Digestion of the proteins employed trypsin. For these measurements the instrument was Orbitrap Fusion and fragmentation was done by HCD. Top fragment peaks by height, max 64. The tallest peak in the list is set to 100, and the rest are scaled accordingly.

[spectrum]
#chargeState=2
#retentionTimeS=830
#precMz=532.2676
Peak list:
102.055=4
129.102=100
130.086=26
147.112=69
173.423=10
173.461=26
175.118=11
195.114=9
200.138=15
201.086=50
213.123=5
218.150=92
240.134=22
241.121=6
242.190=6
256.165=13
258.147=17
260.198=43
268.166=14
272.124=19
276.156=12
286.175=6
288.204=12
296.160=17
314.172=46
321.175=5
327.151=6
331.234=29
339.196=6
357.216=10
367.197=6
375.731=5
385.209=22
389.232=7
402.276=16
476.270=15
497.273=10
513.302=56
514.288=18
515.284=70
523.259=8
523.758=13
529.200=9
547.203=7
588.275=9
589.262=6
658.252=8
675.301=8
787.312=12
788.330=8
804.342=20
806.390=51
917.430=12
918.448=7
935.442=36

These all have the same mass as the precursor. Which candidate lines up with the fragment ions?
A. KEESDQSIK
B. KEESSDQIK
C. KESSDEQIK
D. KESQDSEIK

KESQDSEIK, listed as D.

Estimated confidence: 99%
Ions assigned: 102.055: E immonium; 129.102: y1-H2O; 130.086: y1-NH3; 147.112: y1; 240.134: b2-H2O; 241.121: b2-NH3; 258.147: b2; 260.198: y2; 389.232: y3; 476.270: y4; 523.259: precursor-H2O++; 523.758: precursor-NH3++; 675.301: b6; 787.312: b7-NH3; 804.342: b7; 806.390: y7; 917.430: b8; 935.442: y8